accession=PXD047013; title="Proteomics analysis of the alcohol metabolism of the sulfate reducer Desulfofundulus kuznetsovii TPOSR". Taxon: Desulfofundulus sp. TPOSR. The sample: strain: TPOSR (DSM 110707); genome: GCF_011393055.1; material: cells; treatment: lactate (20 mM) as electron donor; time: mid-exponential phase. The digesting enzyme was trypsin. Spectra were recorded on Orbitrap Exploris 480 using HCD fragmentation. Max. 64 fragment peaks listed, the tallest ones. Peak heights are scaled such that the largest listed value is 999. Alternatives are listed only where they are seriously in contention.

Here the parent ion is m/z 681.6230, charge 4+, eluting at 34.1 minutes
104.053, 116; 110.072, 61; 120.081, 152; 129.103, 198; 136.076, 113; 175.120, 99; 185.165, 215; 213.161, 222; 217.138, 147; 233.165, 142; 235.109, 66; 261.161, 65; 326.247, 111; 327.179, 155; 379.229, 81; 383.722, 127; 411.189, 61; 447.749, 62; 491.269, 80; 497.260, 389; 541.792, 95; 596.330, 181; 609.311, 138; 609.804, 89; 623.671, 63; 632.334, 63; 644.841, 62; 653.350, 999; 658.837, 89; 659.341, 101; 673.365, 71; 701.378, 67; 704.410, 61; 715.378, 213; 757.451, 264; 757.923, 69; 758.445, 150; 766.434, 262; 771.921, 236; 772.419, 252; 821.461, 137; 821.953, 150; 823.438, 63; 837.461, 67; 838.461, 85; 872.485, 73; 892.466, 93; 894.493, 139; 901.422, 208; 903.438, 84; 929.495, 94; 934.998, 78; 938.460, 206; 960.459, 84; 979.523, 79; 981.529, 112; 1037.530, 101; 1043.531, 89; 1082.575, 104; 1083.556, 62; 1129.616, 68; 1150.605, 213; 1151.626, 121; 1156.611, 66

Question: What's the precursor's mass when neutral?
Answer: 2722.463 Da, obtained as 4 × (m/z − 1.00728).

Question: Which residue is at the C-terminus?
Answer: R (arginine).

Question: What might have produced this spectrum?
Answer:
* [Gln->pyro-Glu]-QLADLHNQGKEVLLVTSGAIGVGQHR [0.99]

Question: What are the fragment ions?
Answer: imm H 110.072; y1 175.120; y6^2 327.179; y7^2 383.722; b4 411.189; y9^2 447.749; y10^2 491.269; y4 497.260; y11^2 541.792; y5 596.330; y6 653.350; b12^2 658.837; b12^2 isotope 659.341; y14^2 704.410; b13^2 715.378; y7 766.434; b14^2 771.921; b14^2 isotope 772.419; b15^2 821.461; y9 894.493; b8 903.438; b18-H2O^2 934.998; b9 960.459; b19^2 979.523; y10 981.529; y11 1082.575
Probable co-eluting peptide: IVLVDDVIYTGR, charge 2, m/z 681.89; its peaks: b2 213.161; b3 326.247; y7 823.438; y8 938.460; y9 1037.530